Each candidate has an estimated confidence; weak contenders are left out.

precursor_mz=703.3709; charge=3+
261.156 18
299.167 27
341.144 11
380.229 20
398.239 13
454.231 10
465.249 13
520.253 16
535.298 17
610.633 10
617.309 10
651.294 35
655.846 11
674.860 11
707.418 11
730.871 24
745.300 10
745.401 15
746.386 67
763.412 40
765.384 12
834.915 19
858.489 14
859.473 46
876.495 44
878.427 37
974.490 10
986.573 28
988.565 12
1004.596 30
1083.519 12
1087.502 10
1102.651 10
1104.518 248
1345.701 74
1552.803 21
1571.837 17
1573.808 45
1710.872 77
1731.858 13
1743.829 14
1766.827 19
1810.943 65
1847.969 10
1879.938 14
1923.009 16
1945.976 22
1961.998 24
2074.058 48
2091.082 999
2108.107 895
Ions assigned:
| m/z | ion |
|---|---|
| 261.156 | y2 |
| 520.253 | y4 |
| 651.294 | y5 |
| 878.427 | y7 |
| 1104.518 | y9 |
| 1345.701 | y11 |
| 730.871 | y12++ |
| 1573.808 | y13 |
| 1710.872 | y14 |
| 1923.009 | y16 |
| 299.167 | b3 |
| 398.239 | b4 |
| 535.298 | b5 |
| 763.412 | b7 |
| 876.495 | b8 |
| 1004.596 | b9 |
| 1847.969 | b16 |
| 1961.998 | b17 |
| 1087.502 | y9-NH3 |
| 380.229 | b4-H2O |
| 745.401 | b7-H2O |
| 746.386 | b7-NH3 |
| 858.489 | b8-H2O |
| 859.473 | b8-NH3 |
| 986.573 | b9-H2O |
| 1571.837 | b14-NH3 |
| 1731.858 | b15-NH3 |
| 2108.107 | precursor |
| 341.144 | internal PEN |
| 454.231 | internal PENI |
| 465.249 | internal VHLD |
| 745.300 | internal PENIMC[Carbamidomethyl] |
Top candidate: QGIVHLDLKPENIMC[Carbamidomethyl]VNK (prob. 99%)
Mods: carbamidomethylation on C15
Monoisotopic mass: 2107.0918 Da
Precursor mass error: -0.4 ppm
Matched intensity: 60%
Bond coverage: 13 of 17
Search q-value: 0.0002
Protein: Myosin light chain kinase, smooth muscle (MYLK, Q15746)
Protein positions: 1579-1596
Species: Homo sapiens

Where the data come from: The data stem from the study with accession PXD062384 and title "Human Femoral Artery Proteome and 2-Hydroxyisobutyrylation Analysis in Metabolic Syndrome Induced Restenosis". Source species: Homo sapiens. Peptides were generated by digestion with trypsin. The experiment used timsTOF Pro as its mass spectrometer. Fragment m/z values are singly charged equivalents where a charge could be assigned, and as recorded otherwise.